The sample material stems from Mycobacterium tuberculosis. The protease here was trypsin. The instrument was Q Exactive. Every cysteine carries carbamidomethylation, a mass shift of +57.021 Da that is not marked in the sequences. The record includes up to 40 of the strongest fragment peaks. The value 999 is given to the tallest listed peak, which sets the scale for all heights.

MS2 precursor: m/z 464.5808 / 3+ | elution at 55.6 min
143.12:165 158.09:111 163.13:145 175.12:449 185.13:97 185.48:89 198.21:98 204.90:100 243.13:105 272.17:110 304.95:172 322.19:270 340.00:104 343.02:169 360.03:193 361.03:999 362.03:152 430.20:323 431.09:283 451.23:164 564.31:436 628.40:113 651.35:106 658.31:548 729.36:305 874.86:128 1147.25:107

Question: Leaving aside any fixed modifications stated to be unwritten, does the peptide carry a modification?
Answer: The answer is no.

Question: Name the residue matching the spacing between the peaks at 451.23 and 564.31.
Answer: The match is leucine or isoleucine (L/I): gap 113.08, residue mass 113.08.

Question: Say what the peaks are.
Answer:
ion	m/z
y1 +R	175.12
y2 +F	322.19
y3 +E	451.23
y4 +L	564.31
b3 2+ +RGT	158.09
b4 +D	430.20
b6 +ID	658.31
b7 +A	729.36
internal LE	243.13

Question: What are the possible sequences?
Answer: RGTDIDAVLEFR, probability 99%

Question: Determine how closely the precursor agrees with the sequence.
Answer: The mass error is +0.1 ppm, as the calculated m/z is 464.5808.

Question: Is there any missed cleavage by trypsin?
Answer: 1 in total, after R1.

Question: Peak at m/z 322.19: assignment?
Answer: Assignment for m/z 322.19: y2, i.e. the last 2 residues (FR), charge 1+.

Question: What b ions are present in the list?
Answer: b3, b4, b6 and b7.